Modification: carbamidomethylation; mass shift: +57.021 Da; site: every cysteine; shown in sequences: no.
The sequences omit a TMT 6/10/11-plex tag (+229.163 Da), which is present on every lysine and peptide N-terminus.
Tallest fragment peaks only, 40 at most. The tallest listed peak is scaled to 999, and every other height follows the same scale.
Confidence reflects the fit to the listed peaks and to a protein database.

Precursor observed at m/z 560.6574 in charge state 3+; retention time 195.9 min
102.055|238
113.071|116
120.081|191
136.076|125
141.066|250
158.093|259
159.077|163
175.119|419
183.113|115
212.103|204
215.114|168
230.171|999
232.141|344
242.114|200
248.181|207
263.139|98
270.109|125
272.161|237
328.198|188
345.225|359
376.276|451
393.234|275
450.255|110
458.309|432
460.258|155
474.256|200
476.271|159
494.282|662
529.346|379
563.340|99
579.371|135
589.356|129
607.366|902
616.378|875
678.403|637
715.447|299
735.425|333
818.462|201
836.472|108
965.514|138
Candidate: YTLAGTEVSALLGR (secure)
Formula: C72[13C]4H127N18[15N]O23
Share of listed intensity explained: 81%
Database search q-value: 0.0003
Neutral mass: 1678.950 Da
Ion assignments:
102.055|238 = E immonium
113.071|116 = ?
120.081|191 = ?
136.076|125 = Y immonium
141.066|250 = GT-H2O internal
158.093|259 = y1-NH3
159.077|163 = GT internal
175.119|419 = y1
183.113|115 = ?
212.103|204 = ?
215.114|168 = y2-NH3
230.171|999 = cleaved tag
232.141|344 = y2
242.114|200 = ?
248.181|207 = ?
263.139|98 = ?
270.109|125 = ?
272.161|237 = SAL internal
328.198|188 = y3-NH3
345.225|359 = y3
376.276|451 = ?
393.234|275 = b1
450.255|110 = ?
458.309|432 = y4
460.258|155 = ?
474.256|200 = ?
476.271|159 = b2-H2O
494.282|662 = b2
529.346|379 = y5
563.340|99 = ?
579.371|135 = a3
589.356|129 = b3-H2O
607.366|902 = b3
616.378|875 = y6
678.403|637 = b4
715.447|299 = y7
735.425|333 = b5
818.462|201 = b6-H2O
836.472|108 = b6
965.514|138 = b7

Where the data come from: Proteolysis was carried out with trypsin. Instrument: Q Exactive HF; fragmentation: HCD.